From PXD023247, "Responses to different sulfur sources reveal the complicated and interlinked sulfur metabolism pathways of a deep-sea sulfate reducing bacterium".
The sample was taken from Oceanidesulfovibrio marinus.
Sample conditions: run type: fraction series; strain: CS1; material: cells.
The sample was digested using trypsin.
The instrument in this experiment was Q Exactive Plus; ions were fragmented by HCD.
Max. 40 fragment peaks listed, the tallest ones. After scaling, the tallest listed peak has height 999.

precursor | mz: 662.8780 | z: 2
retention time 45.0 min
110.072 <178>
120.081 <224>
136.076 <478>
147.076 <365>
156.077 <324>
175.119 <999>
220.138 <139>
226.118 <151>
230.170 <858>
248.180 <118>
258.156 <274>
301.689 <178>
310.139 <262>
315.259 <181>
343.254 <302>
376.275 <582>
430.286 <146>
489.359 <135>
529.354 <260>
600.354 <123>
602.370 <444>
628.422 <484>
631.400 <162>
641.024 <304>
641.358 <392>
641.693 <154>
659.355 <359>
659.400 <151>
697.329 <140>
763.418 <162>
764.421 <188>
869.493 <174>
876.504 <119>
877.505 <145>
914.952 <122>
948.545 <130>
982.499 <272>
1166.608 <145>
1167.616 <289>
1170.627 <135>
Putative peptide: [TMT6plex]-LSVVPFYDR (99%)
Chemical formula: C60[13C]4H98N13[15N]O16; Monoisotopic mass: 1323.7390 Da; Precursor mass error: +1.9 ppm; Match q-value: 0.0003; Observed mass: 1323.741 Da; Order not fixed by the main ion series: P5-D8
Fragment assignments: y1 (175.119) | tag ion (230.170) | b4 (628.422) | imm. Y (136.076) | b1 (343.254) | y8 (982.499) | b3 (529.354) | imm. F (120.081) | a1 (315.259) | b2 (430.286) | y5 (697.329)
Further peaks fit a co-eluting peptide: [TMT6plex]-IQEYLAAM[Oxidation]DTPEK[TMT6plex] (3+, m/z 661.69): y1 (376.275) | b3 (600.354) | y3 (602.370) | b4 (763.418) | b5 (876.504)